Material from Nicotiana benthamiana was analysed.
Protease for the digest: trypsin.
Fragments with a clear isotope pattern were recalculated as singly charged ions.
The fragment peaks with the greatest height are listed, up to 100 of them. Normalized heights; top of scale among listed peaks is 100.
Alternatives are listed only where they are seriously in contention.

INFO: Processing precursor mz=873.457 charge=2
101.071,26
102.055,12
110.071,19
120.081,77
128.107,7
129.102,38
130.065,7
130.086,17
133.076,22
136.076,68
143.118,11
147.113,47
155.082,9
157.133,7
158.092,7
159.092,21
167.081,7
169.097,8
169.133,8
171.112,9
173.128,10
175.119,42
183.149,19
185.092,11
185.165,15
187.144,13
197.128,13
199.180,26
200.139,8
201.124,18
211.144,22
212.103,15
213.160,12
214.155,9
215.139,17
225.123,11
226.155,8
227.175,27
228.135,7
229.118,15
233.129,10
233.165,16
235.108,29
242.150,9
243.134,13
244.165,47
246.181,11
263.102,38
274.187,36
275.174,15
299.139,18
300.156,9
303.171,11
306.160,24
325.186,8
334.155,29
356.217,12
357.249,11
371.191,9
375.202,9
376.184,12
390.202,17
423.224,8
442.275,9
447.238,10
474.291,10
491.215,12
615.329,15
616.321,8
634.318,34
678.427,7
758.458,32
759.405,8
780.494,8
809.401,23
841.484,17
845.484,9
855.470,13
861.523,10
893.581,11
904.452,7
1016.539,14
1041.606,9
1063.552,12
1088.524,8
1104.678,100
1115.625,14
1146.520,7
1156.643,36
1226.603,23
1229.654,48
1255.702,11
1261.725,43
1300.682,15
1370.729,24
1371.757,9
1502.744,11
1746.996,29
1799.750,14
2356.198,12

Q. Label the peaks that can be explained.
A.
y1	147.113
y2	244.165
y3	357.249
y6	678.427
y7	841.484
y9	1041.606
y10	1156.643
y11	1255.702
y12	1370.729
b2	263.102
b3	376.184
b4	491.215
b13	1502.744
y1-H2O	129.102
y1-NH3	130.086
y2-H2O	226.155
a2	235.108
imm H	110.071
imm F	120.081
imm Y	136.076

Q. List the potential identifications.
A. DFIDVDSIYAHLLPK
Chance of being right: 0.99

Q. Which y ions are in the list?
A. y1, y2, y3, y6, y7, y9, y10, y11 and y12.

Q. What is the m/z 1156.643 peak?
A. m/z 1156.643 is due to y10, that is, the last 10 residues (DSIYAHLLPK), charge 1+.

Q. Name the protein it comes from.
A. THO complex subunit 2 (LOC104212507, A0A1U7UVN6, Nicotiana sylvestris), residues 270 to 284; the same sequence is also encoded elsewhere (other genes: 2).

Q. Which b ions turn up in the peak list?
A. b2, b3, b4 and b13.